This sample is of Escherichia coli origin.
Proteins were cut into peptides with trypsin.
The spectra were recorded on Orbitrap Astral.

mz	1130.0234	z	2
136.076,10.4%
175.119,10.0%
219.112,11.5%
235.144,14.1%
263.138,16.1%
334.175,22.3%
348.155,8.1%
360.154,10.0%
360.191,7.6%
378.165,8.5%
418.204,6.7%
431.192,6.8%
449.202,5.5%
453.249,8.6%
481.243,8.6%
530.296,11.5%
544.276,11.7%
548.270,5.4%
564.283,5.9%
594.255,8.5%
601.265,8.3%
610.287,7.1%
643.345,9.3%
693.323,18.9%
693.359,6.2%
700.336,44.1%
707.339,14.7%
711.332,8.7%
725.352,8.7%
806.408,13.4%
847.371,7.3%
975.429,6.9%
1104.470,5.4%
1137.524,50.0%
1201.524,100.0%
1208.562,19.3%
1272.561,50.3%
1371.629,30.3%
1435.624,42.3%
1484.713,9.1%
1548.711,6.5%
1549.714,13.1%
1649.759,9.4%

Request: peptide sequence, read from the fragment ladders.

In neutral form, the 2+ precursor at m/z 1130.0234 has a mass of 2258.032 Da.

y ions: C-terminus first, starting mass water plus a proton (19.018):
y1 175.119: +156.101 = R
y3 418.204: +243.085 = possibly D + Q, or E + N, or G + W
y ion 700.336: +282.132 = a gap of unknown composition
y ion 847.371: +147.035 = M(+15.99)
y ion 975.429: +128.058 = Q
y ion 1104.470: +129.041 = E
y ion 1201.524: +97.054 = P
y ion 1272.561: +71.037 = A
y ion 1435.624: +163.063 = Y
y ion 1548.711: +113.087 = L/I
y ion 1649.759: +101.048 = T
End of the y ladder to MH+: 609.28 = a gap of unknown composition

b series from the N-terminal end, starting value H+ (1.007):
b2 263.138: +262.131 = possibly V + Y
b3 334.175: +71.037 = A
b4 481.243: +147.068 = F
b5 610.287: +129.044 = E
b6 711.332: +101.045 = T

These steps get as far as [262.131 Da]AFETLYAPEQM(+15.99)[282.132 Da][243.085 Da]R, leaving the gaps open. I and L are not distinguished.

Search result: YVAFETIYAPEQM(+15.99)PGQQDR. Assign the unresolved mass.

262.131 = YV (calculated 262.132)
282.132 = PGQ (calculated 282.133)
243.085 = QD (calculated 243.086)
The whole peptide comes to 2258.031 Da, against 2258.032 measured.

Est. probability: 99%
Peak assignments:
1201.524,y10
1272.561,y11
1137.524,y10-CH4SO
700.336,y6
1435.624,y12
1371.629,y12-CH4SO
334.175,b3
1208.562,y11-CH4SO
693.323,b6-H2O
263.138,b2
235.144,a2
806.408,b7-H2O
219.112,internal AF
136.076,imm(Y)
175.119,y1
360.154,internal FET-H2O
1649.759,y14
1484.713,y13-CH4SO
711.332,b6
481.243,b4
453.249,a4
378.165,internal FET
601.265,y10^2
348.155,internal AFE
847.371,y7
610.287,b5
975.429,y8
418.204,y3
1548.711,y13
449.202,internal AFET
1104.470,y9